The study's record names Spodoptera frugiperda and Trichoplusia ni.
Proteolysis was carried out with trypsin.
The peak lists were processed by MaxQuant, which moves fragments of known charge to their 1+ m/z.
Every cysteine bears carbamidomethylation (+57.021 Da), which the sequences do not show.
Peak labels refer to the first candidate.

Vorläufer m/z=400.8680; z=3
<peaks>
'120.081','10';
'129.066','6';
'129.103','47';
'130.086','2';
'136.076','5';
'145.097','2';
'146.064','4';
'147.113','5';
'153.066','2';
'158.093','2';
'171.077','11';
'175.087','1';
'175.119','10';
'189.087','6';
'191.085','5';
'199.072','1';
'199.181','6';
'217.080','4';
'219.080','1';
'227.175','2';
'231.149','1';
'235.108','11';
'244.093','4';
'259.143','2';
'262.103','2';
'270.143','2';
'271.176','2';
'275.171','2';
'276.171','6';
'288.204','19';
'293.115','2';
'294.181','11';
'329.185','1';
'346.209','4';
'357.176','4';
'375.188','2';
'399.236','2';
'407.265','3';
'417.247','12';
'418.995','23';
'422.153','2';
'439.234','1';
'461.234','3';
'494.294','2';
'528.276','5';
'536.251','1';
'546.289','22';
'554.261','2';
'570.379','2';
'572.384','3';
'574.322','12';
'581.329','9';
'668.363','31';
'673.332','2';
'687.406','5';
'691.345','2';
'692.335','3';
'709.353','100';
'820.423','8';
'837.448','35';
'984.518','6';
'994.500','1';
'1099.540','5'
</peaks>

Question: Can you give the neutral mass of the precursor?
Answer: Multiplying (m/z − 1.00728) by 3 gives a neutral mass of 1199.582 Da.

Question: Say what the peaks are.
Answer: 175.12 (y1 +R) | 288.20 (y2 +L) | 417.25 (y3 +E) | 546.29 (y4 +E) | 709.35 (y5 +Y) | 837.45 (y6 +K) | 984.52 (y7 +F) | 1099.54 (y8 +D) | 217.08 (b2 +TD) | 158.09 (y1-NH3) | 271.18 (y2-NH3) | 399.24 (y3-H2O) | 528.28 (y4-H2O) | 691.35 (y5-H2O) | 820.42 (y6-NH3) | 199.07 (b2-H2O) | 189.09 (a2) | 276.17 (internal FK) | 293.12 (internal YE) | 422.15 (internal YEE) | 439.23 (internal FKY) | 554.26 (internal DFKY) | 120.08 (F immonium) | 136.08 (Y immonium)

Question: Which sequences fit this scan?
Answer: TDFKYEELR, probability 0.99